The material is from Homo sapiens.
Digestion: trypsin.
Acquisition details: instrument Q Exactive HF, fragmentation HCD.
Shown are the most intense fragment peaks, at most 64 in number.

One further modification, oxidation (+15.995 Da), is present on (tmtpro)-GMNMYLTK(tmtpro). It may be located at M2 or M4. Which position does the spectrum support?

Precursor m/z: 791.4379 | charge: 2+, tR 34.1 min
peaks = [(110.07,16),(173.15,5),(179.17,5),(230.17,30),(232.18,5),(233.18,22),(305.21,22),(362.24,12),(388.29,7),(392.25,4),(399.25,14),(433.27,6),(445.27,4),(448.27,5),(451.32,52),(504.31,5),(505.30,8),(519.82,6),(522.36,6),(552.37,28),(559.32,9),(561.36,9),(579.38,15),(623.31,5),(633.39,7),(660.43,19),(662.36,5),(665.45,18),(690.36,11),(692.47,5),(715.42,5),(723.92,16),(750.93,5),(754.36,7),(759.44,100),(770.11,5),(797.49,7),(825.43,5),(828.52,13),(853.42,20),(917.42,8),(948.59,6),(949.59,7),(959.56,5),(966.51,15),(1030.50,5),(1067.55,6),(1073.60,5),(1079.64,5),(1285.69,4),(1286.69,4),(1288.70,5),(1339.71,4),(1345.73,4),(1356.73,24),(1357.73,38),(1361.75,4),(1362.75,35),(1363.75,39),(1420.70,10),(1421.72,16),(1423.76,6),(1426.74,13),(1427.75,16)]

So it is M2: (tmtpro)-GM(ox)NMYLTK(tmtpro). M2 fits b3 at 623.31, y5 at 959.56 and y6 at 1073.60; the alternative, M4, fails to.

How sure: 99%
Peak assignments:
759.44: precursor-64^2
451.32: y1
552.37: y2
305.21: whole tag
853.42: b5-64
665.45: y3
966.51: b6-64
828.52: y4
362.24: b1
690.36: b4-64
559.32: b3-64
917.42: b5
754.36: b4
1067.55: b7-64
959.56: y5
623.31: b3
1030.50: b6
1073.60: y6
445.27: b2-64